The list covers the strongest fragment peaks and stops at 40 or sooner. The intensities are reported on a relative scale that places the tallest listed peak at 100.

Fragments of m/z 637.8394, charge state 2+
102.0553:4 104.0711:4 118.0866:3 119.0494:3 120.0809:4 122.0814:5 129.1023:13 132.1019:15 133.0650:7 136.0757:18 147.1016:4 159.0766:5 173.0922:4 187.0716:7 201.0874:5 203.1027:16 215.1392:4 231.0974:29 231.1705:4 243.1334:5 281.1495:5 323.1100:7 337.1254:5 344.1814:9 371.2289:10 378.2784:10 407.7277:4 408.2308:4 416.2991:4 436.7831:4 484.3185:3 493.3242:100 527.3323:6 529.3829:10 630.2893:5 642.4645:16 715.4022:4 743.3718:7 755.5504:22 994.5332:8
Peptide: KELPVNAQNYV
P(correct): 0.90
PTMs: none | Molecular formula: C57H91N15O18 | Monoisotopic mass: 1273.6667 Da | Precursor mass error: -1.9 ppm | Explained intensity: 12% | Bonds covered: 3 of 10 | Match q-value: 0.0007 | Protein: Adenylosuccinate synthetase isozyme 2 (ADSS2, P30520) | Measured neutral mass: 1273.664 Da | Stretches of unproven order: K1-L3, P4-N9
Identified fragments:
y1 118.0866
y2 281.1495
b3 371.2289
b9 994.5332
immonium E 102.0553
immonium Y 136.0757

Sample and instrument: The sample was sourced from Homo sapiens. Sample conditions: strain: HMy2.C1R transfected with HLA-B*40:02; material: B lymphoblastoid cells; extract: HLA class I-bound peptides (W6/32 immunoaffinity, acid elution). Digestion: none; peptides measured without protease treatment. The instrument was Q Exactive, and the fragmentation method was HCD.